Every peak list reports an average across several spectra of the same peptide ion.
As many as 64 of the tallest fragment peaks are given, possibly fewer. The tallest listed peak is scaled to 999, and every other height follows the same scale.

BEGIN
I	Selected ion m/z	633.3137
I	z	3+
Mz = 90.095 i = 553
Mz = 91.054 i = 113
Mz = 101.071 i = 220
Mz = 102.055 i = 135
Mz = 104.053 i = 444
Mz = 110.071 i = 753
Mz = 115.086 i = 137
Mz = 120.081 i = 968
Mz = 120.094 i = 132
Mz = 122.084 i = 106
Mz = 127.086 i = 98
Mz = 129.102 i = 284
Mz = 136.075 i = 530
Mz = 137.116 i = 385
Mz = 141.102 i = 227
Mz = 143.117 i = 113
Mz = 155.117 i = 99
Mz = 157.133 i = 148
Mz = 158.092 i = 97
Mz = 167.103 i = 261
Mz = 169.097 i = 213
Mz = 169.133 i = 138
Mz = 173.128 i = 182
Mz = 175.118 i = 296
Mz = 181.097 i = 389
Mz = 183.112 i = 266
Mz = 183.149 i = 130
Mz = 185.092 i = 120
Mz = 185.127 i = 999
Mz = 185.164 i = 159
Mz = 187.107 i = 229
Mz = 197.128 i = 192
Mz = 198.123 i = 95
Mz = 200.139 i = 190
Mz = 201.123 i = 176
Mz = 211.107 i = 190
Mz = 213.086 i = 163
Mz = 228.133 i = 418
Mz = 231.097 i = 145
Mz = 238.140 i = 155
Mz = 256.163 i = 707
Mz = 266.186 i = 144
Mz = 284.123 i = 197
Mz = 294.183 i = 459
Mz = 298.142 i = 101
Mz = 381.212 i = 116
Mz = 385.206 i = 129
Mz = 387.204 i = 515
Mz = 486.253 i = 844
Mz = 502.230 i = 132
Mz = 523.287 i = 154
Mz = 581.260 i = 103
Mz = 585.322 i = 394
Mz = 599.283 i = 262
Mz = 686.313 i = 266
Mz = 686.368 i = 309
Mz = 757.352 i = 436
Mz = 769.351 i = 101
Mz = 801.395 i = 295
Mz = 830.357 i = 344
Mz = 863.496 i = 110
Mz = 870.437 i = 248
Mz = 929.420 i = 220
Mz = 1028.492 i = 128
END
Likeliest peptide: K[Label:13C(6)15N(2)]GEMNFDVVIASPDAMR[Label:13C(6)15N(4)] (99%)
Mods: a heavy SILAC label on K1 and a heavy SILAC label on R17 | Calculated monoisotopic mass: 1896.9193 Da | Explained intensity: 30% | Bond coverage: 9 of 16 | From protein: Large ribosomal subunit protein uL1 (rplA, P0A7L0) | Location: 106-122 | Order not fixed by the main ion series: K1-D7, A15-M16
Fragment annotation: imm E at 102.06 | imm M at 104.05 | imm F at 120.08 | y1 at 185.13 | int. PDA at 284.12 | y3 at 387.20 | y4 at 502.23 | y5 at 599.28 | y6 at 686.31 | y7 at 757.35 | b7 at 830.36 | y8 at 870.44 | b8 at 929.42 | b9 at 1028.49

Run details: Taxon: Escherichia coli. For these spectra the fragmentation method was HCD.